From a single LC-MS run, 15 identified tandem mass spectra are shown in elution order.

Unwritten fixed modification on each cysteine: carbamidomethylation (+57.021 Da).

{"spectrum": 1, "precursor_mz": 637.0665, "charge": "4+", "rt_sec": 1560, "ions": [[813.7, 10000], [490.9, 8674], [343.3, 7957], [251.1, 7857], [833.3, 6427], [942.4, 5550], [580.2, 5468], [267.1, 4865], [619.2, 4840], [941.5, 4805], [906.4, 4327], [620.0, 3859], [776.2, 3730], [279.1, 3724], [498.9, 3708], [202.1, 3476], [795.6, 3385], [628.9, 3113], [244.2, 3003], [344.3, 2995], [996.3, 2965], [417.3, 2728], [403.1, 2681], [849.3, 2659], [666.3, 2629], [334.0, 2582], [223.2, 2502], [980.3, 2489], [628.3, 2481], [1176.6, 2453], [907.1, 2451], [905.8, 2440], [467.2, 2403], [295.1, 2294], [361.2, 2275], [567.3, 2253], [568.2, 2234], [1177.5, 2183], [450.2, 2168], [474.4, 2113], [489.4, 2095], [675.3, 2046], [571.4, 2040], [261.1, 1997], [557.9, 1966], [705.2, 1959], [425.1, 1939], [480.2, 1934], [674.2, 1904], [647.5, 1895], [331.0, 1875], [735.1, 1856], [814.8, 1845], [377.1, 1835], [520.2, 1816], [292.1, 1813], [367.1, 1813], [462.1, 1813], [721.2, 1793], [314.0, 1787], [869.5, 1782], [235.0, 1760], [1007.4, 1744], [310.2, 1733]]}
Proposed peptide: GIYSNEAGQGTGPHPAAAAEVSHPVK
How sure: 90%
Cleavages seen: 9 of 25
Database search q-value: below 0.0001
Species: Bacillus subtilis
Residues whose order the peaks leave open: G1-E6, G8-Q9, G10-H14, P15-A19, P24-K26
Peaks accounted for:
* 334.0 = y6++ or b3
* 343.3 = y3
* 480.2 = y4
* 567.3 = y5
* 628.3 = y20+++
* 666.3 = y6
* 795.6 = y7
* 813.7 = y17++
* 906.4 = y19++
* 941.5 = y20++
* 1176.6 = y12
* 1177.5 = y12 13C

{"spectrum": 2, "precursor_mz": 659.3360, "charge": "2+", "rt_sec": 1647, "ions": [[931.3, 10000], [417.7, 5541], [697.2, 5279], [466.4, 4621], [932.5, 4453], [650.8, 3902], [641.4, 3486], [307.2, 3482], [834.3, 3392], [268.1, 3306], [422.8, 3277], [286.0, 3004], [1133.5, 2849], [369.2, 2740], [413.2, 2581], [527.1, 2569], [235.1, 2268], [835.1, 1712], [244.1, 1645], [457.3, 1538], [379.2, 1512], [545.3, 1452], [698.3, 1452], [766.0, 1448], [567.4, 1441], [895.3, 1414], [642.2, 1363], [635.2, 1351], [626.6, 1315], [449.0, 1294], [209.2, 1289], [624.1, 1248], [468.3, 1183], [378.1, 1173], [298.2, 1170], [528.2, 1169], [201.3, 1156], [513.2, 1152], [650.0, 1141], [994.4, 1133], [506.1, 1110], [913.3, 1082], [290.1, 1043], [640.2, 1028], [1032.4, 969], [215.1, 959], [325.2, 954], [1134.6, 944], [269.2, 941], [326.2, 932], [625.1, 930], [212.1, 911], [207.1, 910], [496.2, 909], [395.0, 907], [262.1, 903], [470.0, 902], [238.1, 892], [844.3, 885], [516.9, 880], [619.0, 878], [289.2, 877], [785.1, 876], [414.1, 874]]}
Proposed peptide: ALTTPHGLGYCK
How sure: 99%
Cleavages seen: 9 of 11
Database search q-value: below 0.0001
Species: Bacillus subtilis
Residues whose order the peaks leave open: A1-L2, C11-K12
Peaks accounted for:
* 268.1 = b3-H2O
* 286.0 = b3
* 307.2 = y2
* 417.7 = y7++
* 466.4 = y8++
* 470.0 = y3
* 527.1 = y4
* 528.2 = y4 13C
* 567.4 = y10++
* 640.2 = y5
* 697.2 = y6
* 698.3 = y6 13C
* 834.3 = y7
* 835.1 = y7 13C
* 931.3 = y8
* 932.5 = y8 13C
* 1032.4 = y9
* 1133.5 = y10
* 1134.6 = y10 13C

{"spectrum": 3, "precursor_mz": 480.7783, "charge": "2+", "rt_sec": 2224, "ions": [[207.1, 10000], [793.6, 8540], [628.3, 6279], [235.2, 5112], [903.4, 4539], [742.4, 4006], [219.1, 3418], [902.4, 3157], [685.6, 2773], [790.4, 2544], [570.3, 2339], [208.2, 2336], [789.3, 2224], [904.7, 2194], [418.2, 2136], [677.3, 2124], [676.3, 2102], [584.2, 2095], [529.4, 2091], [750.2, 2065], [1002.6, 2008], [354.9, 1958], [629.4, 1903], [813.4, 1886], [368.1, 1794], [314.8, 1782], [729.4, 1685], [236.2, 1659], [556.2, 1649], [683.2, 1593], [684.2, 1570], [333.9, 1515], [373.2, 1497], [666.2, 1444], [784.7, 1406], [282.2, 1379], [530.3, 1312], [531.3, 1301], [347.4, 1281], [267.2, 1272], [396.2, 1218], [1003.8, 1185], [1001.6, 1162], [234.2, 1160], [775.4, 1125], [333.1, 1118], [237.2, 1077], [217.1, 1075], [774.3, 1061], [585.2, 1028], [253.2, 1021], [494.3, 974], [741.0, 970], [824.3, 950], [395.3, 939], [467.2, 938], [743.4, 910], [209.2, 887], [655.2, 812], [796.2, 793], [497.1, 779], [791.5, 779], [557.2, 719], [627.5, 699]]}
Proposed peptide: FANPIALSK
How sure: 99%
Cleavages seen: 6 of 8
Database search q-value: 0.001
Species: Bacillus subtilis
Residues whose order the peaks leave open: A6-L7, S8-K9
Peaks accounted for:
* 219.1 = b2
* 234.2 = y2
* 314.8 = y6++
* 333.1 = b3
* 418.2 = y4
* 531.3 = y5
* 628.3 = y6
* 629.4 = y6 13C
* 742.4 = y7
* 743.4 = y7 13C
* 813.4 = y8

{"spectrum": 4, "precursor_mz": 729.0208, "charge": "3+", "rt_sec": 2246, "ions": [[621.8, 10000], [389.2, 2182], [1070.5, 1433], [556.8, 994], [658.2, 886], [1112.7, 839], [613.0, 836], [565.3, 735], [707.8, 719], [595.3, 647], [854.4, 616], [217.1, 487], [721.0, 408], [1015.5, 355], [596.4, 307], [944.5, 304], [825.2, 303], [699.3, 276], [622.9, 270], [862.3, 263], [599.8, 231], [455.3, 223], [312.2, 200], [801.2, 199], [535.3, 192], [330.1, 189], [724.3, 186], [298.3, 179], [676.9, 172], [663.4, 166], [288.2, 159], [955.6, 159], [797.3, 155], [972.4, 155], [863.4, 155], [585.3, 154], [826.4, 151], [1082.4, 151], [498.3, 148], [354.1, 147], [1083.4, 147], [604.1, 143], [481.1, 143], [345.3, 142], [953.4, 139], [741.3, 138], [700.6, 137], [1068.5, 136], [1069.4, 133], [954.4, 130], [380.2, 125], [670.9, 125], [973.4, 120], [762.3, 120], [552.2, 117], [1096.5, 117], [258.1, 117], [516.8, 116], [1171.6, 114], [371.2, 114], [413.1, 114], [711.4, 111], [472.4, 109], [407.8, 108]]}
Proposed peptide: LEHTAFYLQEQTEPWHR
How sure: 90%
Cleavages seen: 5 of 16
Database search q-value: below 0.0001
Species: Bacillus subtilis
Residues whose order the peaks leave open: L1-F6, L8-Q11, T12-E13, P14-W15, H16-R17
Peaks accounted for:
* 312.2 = y2
* 595.3 = y4
* 596.4 = y4 13C
* 699.3 = b6
* 825.2 = y6
* 826.4 = y6 13C
* 862.3 = b7
* 863.4 = b7 13C

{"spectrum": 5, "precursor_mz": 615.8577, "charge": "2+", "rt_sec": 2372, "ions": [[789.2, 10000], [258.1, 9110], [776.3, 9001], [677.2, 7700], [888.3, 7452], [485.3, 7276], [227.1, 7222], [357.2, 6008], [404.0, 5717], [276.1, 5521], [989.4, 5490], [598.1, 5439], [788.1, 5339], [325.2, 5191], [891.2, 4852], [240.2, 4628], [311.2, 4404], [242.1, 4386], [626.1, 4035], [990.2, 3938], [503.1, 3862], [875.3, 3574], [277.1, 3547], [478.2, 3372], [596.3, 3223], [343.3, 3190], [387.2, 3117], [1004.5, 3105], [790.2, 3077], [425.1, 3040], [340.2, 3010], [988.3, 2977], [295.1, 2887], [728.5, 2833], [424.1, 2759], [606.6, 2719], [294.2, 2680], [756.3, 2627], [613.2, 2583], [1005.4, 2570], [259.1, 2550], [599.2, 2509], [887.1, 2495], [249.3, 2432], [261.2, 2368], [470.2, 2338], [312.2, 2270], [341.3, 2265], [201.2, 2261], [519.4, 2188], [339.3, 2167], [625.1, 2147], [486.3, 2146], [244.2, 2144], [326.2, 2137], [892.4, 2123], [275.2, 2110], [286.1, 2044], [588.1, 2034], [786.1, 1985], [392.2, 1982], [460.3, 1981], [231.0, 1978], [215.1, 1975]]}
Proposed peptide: ILLYDQPLQK
How sure: 99%
Cleavages seen: 6 of 9
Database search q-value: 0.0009
Species: Bacillus subtilis
Residues whose order the peaks leave open: P7-L8, Q9-K10
Peaks accounted for:
* 227.1 = b2
* 275.2 = y2
* 340.2 = b3
* 485.3 = y4
* 486.3 = y4 13C
* 503.1 = b4
* 606.6 = p-H2O++
* 613.2 = y5
* 728.5 = y6 or b6-H2O
* 891.2 = y7
* 892.4 = y7 13C
* 1004.5 = y8

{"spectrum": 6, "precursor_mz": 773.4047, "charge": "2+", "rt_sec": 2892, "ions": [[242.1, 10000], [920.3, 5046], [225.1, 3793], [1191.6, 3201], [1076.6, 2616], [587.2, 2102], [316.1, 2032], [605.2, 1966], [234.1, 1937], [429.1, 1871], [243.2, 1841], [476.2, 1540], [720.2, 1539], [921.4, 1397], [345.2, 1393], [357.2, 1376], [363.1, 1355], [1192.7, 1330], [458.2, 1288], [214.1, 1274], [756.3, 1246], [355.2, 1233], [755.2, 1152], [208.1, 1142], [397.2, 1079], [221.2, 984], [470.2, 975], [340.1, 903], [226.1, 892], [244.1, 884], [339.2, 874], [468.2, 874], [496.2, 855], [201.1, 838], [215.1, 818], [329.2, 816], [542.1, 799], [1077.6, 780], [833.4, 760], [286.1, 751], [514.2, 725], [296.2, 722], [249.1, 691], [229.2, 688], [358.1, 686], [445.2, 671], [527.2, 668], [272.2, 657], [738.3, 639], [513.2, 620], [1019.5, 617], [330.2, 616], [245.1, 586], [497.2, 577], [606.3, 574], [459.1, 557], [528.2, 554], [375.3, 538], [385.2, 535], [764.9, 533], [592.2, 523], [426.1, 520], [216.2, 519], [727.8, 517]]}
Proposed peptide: LQLDGVSLDELESK
How sure: 99%
Cleavages seen: 11 of 13
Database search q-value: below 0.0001
Species: Bacillus subtilis
Residues whose order the peaks leave open: L1-Q2, S13-K14
Peaks accounted for:
* 214.1 = a2
* 225.1 = b2-NH3
* 234.1 = y2
* 242.1 = b2
* 345.2 = y3-H2O
* 355.2 = b3
* 363.1 = y3
* 458.2 = y4-H2O
* 470.2 = b4
* 476.2 = y4
* 527.2 = b5
* 587.2 = y5-H2O or y11-H2O++
* 605.2 = y5
* 606.3 = y5 13C
* 720.2 = y6
* 833.4 = y7
* 920.3 = y8
* 921.4 = y8 13C
* 1019.5 = y9
* 1076.6 = y10
* 1077.6 = y10 13C
* 1191.6 = y11
* 1192.7 = y11 13C

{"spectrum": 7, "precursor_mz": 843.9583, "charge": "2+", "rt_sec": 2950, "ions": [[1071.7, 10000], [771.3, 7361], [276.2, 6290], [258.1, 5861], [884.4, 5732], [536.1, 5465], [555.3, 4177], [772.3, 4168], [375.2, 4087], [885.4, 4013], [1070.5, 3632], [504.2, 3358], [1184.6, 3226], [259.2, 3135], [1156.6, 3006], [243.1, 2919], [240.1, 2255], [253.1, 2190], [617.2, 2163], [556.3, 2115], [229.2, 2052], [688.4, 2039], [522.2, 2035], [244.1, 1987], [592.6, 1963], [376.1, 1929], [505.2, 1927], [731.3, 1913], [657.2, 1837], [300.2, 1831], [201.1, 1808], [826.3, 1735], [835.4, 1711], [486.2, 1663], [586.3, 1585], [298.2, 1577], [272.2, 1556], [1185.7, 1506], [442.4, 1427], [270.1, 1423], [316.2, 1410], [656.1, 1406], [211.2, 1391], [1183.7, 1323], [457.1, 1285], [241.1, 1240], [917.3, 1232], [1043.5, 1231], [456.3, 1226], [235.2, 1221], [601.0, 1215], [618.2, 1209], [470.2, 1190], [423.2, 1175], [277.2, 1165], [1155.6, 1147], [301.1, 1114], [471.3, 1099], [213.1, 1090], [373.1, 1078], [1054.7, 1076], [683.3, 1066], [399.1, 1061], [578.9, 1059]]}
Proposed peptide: IRLGDTDLWIEVEK
How sure: 99%
Cleavages seen: 8 of 13
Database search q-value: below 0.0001
Species: Bacillus subtilis
Residues whose order the peaks leave open: I1-R2, L3-D5, T6-D7, E13-K14
Peaks accounted for:
* 253.1 = b2-NH3
* 258.1 = y2-H2O
* 270.1 = b2
* 276.2 = y2
* 375.2 = y3
* 423.2 = b4-NH3
* 486.2 = y4-H2O
* 504.2 = y4
* 555.3 = b5
* 617.2 = y5
* 771.3 = b7
* 772.3 = b7 13C
* 884.4 = b8
* 885.4 = b8 13C
* 1070.5 = b9
* 1155.6 = a10
* 1183.7 = b10

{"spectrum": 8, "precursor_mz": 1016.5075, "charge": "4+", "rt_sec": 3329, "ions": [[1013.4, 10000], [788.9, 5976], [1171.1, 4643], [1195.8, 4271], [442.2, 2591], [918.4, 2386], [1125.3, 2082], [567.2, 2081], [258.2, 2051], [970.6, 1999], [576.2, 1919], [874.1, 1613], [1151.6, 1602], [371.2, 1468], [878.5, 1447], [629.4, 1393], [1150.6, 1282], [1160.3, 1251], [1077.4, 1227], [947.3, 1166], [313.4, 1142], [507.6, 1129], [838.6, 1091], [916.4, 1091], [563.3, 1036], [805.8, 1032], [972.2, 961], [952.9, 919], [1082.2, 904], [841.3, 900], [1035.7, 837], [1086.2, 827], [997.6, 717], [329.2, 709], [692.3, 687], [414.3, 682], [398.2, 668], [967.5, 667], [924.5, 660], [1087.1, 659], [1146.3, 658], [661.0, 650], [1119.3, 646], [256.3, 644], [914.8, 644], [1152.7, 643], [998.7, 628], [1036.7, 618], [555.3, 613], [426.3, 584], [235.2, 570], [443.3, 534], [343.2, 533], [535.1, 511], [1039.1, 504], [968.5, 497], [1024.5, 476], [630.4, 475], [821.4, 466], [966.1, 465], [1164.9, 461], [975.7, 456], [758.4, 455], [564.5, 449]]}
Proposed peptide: ADALAIHEECVREDAFNQTFAVPSAGIHPGMVPLLMR
How sure: 90%
Cleavages seen: 13 of 36
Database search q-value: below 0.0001
Species: Bacillus subtilis
Residues whose order the peaks leave open: A1-A3, E9-Q18, F20-A25, G26-I27, G30-V32, P33-R37
Peaks accounted for:
* 258.2 = b3
* 343.2 = a4
* 371.2 = b4
* 442.2 = b5
* 443.3 = b5 13C
* 555.3 = b6
* 629.4 = y5
* 630.4 = y5 13C
* 661.0 = y12++
* 692.3 = b7
* 821.4 = b8
* 916.4 = y8
* 947.3 = y18++
* 997.6 = y19++
* 1013.4 = y9
* 1035.7 = b18++
* 1086.2 = b19++
* 1150.6 = y10

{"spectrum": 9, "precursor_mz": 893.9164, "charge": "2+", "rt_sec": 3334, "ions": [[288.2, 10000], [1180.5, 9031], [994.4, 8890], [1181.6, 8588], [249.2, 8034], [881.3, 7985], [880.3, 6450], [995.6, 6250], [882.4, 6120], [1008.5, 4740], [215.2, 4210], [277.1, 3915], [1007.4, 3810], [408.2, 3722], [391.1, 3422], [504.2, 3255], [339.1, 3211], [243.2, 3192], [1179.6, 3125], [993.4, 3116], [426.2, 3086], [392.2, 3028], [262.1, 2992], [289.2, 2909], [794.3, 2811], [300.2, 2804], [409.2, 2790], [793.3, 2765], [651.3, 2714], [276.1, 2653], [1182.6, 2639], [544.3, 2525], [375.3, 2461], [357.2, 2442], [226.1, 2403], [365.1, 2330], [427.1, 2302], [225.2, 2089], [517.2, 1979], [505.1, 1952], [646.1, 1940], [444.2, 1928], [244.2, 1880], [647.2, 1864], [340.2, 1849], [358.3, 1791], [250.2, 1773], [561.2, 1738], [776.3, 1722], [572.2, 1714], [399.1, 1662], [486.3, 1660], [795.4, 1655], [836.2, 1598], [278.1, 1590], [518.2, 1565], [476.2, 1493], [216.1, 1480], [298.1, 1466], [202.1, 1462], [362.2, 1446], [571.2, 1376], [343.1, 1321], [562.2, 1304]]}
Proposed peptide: YLDCDIGDALFEIDK
How sure: 99%
Cleavages seen: 6 of 14
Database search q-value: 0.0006
Species: Bacillus subtilis
Residues whose order the peaks leave open: Y1-L2, D3-I6, G7-L10, D14-K15
Peaks accounted for:
* 249.2 = a2
* 262.1 = y2
* 277.1 = b2
* 357.2 = y3-H2O
* 375.3 = y3
* 486.3 = y4-H2O
* 504.2 = y4
* 651.3 = y5
* 1007.4 = y9

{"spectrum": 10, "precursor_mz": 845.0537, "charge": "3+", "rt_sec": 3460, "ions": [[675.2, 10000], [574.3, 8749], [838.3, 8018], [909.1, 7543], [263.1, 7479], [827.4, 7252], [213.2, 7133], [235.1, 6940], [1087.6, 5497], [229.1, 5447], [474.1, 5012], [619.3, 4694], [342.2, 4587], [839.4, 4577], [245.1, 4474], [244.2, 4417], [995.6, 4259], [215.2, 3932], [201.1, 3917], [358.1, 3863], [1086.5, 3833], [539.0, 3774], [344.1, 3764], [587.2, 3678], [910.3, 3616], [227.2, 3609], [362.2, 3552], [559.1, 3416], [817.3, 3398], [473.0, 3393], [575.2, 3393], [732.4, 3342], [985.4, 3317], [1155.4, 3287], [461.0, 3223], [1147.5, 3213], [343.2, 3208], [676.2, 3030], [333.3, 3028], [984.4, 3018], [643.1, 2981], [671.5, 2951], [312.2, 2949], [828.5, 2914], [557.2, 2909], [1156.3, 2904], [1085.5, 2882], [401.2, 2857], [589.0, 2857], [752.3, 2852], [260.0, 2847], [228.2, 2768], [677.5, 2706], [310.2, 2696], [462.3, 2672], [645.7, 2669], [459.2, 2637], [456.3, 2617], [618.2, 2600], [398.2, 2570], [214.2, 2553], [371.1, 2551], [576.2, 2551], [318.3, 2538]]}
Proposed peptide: DFVTSNEDIDLEDMAYTLQTGR
How sure: 90%
Cleavages seen: 9 of 21
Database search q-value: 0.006
Species: Bacillus subtilis
Residues whose order the peaks leave open: D1-F2, T4-L11, D13-A15, T20-R22
Peaks accounted for:
* 235.1 = a2
* 263.1 = b2
* 333.3 = y3
* 362.2 = b3
* 461.0 = y4
* 557.2 = y5-NH3
* 574.3 = y5
* 575.2 = y5 13C
* 643.1 = y11++
* 675.2 = y6
* 676.2 = y6 13C
* 838.3 = y7
* 839.4 = y7 13C
* 1086.5 = y19++
* 1155.4 = y10
* 1156.3 = y10 13C

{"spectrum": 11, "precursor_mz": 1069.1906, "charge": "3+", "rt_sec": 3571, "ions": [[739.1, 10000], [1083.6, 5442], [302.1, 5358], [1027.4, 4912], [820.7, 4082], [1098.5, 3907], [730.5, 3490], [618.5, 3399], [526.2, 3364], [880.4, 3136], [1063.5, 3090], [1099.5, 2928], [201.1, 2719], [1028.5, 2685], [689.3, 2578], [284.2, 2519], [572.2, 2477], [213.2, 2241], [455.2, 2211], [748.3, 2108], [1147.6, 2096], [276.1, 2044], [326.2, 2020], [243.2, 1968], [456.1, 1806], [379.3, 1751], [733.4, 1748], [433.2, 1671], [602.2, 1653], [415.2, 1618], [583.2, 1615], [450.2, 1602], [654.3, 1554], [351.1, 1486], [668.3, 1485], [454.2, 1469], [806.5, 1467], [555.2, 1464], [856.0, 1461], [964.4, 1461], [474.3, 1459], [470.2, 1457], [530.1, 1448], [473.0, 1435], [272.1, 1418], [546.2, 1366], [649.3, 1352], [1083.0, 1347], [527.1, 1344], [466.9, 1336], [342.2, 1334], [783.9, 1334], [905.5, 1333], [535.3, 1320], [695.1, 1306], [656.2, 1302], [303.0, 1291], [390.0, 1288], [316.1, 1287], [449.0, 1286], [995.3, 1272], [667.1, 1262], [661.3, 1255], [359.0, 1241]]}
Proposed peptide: AETMFSVFKPDIEAYPSGHAFFMQSVLR
How sure: 99%
Cleavages seen: 13 of 27
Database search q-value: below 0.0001
Species: Bacillus subtilis
Residues whose order the peaks leave open: A1-E2, F5-S6, V7-K9, P10-E13, P16-H19, M23-Q24, S25-R28
Peaks accounted for:
* 201.1 = b2
* 302.1 = b3
* 415.2 = b4-H2O
* 433.2 = b4
* 474.3 = y4
* 667.1 = b6
* 733.4 = y6
* 739.1 = y13++
* 748.3 = b7-H2O or b13++
* 783.9 = b14++
* 820.7 = y14++
* 856.0 = y15++
* 880.4 = y7
* 1027.4 = y8
* 1028.5 = y8 13C
* 1063.5 = p-H2O+++
* 1083.0 = y19++
* 1098.5 = y9
* 1099.5 = y9 13C

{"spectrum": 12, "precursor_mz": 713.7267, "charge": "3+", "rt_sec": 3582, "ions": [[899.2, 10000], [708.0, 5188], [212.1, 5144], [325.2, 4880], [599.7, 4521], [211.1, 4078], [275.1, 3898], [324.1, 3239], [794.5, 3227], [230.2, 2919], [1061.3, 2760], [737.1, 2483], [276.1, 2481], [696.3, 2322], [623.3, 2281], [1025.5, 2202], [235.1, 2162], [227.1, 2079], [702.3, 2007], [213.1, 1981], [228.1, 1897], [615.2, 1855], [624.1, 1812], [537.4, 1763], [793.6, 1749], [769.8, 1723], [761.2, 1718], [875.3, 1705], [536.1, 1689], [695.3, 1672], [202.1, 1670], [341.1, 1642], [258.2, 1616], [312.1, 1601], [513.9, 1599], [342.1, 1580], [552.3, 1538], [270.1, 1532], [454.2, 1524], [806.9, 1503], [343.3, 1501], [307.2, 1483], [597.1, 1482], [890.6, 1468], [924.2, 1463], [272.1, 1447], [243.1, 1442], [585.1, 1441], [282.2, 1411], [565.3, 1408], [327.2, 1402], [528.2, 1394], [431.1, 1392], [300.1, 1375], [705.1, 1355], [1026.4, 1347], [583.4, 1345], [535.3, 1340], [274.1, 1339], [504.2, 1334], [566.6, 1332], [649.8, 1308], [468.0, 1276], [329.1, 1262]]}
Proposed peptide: QTIPILLDALWNHSFDKK
How sure: 99%
Cleavages seen: 8 of 17
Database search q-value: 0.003
Residues whose order the peaks leave open: Q1-T2, P4-D8, A9-L10, H13-S14, F15-D16
Peaks accounted for:
* 202.1 = a2
* 230.2 = b2
* 275.1 = y2
* 325.2 = b3-H2O
* 535.3 = b5-H2O
* 537.4 = y4
* 599.7 = y15+++
* 623.3 = y10++
* 708.0 = p-H2O+++
* 761.2 = y6
* 875.3 = y7
* 899.2 = y15++
* 1061.3 = y8

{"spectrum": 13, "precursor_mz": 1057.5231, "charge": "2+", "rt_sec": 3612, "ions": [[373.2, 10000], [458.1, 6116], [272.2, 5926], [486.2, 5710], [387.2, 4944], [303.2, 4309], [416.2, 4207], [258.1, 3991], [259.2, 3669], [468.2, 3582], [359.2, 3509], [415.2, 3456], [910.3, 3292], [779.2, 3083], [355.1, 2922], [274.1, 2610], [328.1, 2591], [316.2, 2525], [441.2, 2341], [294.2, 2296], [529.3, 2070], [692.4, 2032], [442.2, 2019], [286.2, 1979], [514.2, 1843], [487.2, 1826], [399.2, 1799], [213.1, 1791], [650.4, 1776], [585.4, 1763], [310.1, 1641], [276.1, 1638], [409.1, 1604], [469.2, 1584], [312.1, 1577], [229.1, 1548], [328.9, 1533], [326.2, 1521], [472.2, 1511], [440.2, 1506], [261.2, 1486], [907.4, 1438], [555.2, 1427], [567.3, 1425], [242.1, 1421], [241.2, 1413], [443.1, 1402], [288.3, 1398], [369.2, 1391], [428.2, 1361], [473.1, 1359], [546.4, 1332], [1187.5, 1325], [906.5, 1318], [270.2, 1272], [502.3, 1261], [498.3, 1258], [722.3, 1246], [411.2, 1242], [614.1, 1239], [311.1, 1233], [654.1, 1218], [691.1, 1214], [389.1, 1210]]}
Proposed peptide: VASDIVSCGPAFMSYLIQR
How sure: 99%
Cleavages seen: 10 of 18
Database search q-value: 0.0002
Species: Bacillus subtilis
Residues whose order the peaks leave open: V1-S3, S7-F12, Q18-R19
Peaks accounted for:
* 258.1 = b3
* 303.2 = y2
* 355.1 = b4-H2O
* 373.2 = b4
* 399.2 = y3-NH3
* 416.2 = y3
* 468.2 = b5-H2O
* 486.2 = b5
* 487.2 = b5 13C
* 529.3 = y4
* 567.3 = b6-H2O
* 585.4 = b6
* 692.4 = y5
* 779.2 = y6
* 910.3 = y7

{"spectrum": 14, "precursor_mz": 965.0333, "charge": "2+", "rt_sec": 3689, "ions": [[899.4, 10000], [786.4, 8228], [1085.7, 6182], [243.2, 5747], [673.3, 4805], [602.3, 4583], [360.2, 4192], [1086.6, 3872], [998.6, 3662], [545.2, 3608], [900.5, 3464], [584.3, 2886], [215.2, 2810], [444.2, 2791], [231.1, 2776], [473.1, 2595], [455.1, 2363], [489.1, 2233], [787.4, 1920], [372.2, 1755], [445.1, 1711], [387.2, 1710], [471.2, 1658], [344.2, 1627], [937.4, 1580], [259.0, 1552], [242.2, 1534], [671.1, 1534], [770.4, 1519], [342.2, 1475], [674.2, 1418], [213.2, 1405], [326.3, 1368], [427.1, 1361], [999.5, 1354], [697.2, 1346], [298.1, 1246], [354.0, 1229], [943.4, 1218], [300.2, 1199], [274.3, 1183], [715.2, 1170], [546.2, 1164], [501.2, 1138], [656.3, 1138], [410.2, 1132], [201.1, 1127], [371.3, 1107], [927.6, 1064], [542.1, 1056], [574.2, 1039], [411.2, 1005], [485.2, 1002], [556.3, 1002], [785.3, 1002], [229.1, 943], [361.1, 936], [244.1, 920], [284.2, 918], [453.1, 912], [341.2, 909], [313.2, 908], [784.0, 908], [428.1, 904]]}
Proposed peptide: IETEEIESVLLQTGLVR
How sure: 99%
Cleavages seen: 13 of 16
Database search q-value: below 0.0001
Species: Bacillus subtilis
Residues whose order the peaks leave open: I1-E2, L15-R17
Peaks accounted for:
* 215.2 = a2
* 243.2 = b2
* 344.2 = b3
* 387.2 = y3
* 427.1 = y4-NH3
* 444.2 = y4
* 455.1 = b4-H2O
* 473.1 = b4
* 545.2 = y5
* 546.2 = y5 13C
* 574.2 = a5
* 602.3 = b5
* 673.3 = y6
* 674.2 = y6 13C
* 697.2 = b6-H2O
* 715.2 = b6
* 786.4 = y7
* 787.4 = y7 13C
* 899.4 = y8
* 900.5 = y8 13C
* 998.6 = y9
* 999.5 = y9 13C
* 1085.7 = y10
* 1086.6 = y10 13C

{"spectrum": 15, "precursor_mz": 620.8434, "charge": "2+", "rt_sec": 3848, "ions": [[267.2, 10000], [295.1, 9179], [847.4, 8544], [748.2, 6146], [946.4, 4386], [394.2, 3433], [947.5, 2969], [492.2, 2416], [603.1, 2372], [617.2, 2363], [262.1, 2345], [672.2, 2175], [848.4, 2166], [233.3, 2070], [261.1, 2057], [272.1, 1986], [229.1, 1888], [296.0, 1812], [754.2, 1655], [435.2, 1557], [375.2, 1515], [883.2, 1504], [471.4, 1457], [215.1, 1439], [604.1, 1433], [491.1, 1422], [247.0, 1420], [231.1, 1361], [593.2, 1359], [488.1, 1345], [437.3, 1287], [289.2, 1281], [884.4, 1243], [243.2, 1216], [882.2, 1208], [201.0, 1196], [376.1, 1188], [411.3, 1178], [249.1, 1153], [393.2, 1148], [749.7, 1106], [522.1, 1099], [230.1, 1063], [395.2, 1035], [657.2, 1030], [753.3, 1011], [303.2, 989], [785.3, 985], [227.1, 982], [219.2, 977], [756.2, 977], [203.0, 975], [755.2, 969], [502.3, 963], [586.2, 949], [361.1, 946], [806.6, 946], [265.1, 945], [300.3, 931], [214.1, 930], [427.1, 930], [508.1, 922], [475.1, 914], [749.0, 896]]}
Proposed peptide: FFVVMELLSR
How sure: 99%
Cleavages seen: 7 of 9
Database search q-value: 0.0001
Species: Bacillus subtilis
Residues whose order the peaks leave open: S9-R10
Peaks accounted for:
* 262.1 = y2
* 267.2 = a2
* 295.1 = b2
* 375.2 = y3
* 394.2 = b3
* 395.2 = b3 13C
* 475.1 = b4-H2O
* 488.1 = y4
* 617.2 = y5
* 748.2 = y6
* 753.3 = b6
* 847.4 = y7
* 946.4 = y8
* 947.5 = y8 13C

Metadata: Derived from Bacillus subtilis subsp. subtilis NCIB 3610 = ATCC 6051 = DSM 10. Recorded for this sample: strain: NCIB 3610; material: pellicle biofilm cells; time: 32 h. Digestion enzyme: trypsin. Fragmented using HCD. Fragment tolerance: 0.5 m/z.